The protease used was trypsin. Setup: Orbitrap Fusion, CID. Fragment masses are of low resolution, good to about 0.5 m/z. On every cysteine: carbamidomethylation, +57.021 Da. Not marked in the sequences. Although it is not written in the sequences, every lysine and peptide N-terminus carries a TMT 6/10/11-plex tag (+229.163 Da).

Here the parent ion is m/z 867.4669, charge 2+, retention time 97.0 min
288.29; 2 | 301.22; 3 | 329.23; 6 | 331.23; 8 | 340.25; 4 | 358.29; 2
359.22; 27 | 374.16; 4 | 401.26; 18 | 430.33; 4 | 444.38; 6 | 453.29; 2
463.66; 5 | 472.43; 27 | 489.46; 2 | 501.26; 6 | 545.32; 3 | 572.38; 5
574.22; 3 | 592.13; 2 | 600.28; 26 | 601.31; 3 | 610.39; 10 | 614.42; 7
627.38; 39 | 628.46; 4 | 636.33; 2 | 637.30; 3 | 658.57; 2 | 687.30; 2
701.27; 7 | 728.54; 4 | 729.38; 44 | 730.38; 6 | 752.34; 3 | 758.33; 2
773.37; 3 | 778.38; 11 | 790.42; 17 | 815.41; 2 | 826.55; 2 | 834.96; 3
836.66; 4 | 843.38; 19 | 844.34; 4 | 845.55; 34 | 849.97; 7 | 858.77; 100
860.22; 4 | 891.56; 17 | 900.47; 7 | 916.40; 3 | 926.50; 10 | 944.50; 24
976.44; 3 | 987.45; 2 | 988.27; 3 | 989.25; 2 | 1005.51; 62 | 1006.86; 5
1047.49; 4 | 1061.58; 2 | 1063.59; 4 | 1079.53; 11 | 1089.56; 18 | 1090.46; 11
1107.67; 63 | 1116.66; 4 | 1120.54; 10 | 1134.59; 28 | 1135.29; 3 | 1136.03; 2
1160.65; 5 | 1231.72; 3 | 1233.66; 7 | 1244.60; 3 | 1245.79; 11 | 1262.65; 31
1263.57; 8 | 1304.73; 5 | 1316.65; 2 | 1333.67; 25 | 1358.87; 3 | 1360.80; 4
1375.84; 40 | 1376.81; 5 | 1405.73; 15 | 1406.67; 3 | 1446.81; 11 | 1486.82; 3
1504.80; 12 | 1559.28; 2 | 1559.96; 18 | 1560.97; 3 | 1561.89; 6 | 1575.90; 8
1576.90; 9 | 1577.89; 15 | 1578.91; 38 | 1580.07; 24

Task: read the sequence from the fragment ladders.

In neutral form, the 2+ precursor at m/z 867.4669 has a mass of 1732.919 Da.

We read the y series from the C-terminus, starting from water plus a proton (19.018):
y2 288.29: +269.27 = tentatively L/I + R, order unknown
y3 401.26: +112.97 = L/I
y5 627.38: +226.12 = tentatively E + P, or L/I + L/I, order unknown
y6 790.42: +163.04 = Y
y7 891.56: +101.14 = T
y8 1005.51: +113.95 = N
y9 1134.59: +129.08 = E
y10 1262.65: +128.06 = Q
y11 1375.84: +113.19 = L/I
Last y -> MH+ (whole peptide): 358.09 = E with the terminal +229.16

b series from the N-terminal end, starting value H+ (1.007):
b1 359.22: +358.21 = E with the terminal +229.16
b2 472.43: +113.21 = L/I
b3 600.28: +127.85 = Q
b4 729.38: +129.10 = E
b5 843.38: +114.00 = N
b6 944.50: +101.12 = T
b7 1107.67: +163.17 = Y
b9 1333.67: +226.00 = tentatively E + P, or L/I + L/I, order unknown
b10 1446.81: +113.14 = L/I
b11 1559.96: +113.15 = L/I
From the last b ion to the whole peptide (MH+, less water): 155.96 = R

The steps fix ELQENTY[gap 226.00]LLR, where a mass stands for residues that they leave open. Each L may be isoleucine.

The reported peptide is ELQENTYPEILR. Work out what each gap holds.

PE weighs 226.095, for the gap of 226.00.
The peptide's calculated mass is 1732.920 Da.

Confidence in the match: 0.99
Assignments: parent-H2O²⁺ = 858.77; b7 = 1107.67; y8 = 1005.51; b4 = 729.38; y11 = 1375.84; y5 = 627.38; y10 = 1262.65; y9 = 1134.59; b1 = 359.22; b2 = 472.43; b3 = 600.28; b9 = 1333.67; b6 = 944.50; b5 = 843.38; y3 = 401.26; b11 = 1559.96; b7-H2O = 1089.56; y6 = 790.42; y7 = 891.56; b10 = 1446.81; b7-H2O+i = 1090.46; a7 = 1079.53; b6-H2O = 926.50; y5-NH3 = 610.39; y10+i = 1263.57; a1 = 331.23; a2 = 444.38; b4+i = 730.38; a3 = 572.38; y11+i = 1376.81; y5+i = 628.46; y9-H2O = 1116.66; b5+i = 844.34; b3+i = 601.31; b11+i = 1560.97; y6-NH3 = 773.37; y10-H2O = 1244.60; b5-NH3 = 826.55; a5 = 815.41; y8-H2O = 987.45; b9-NH3 = 1316.65; y2 = 288.29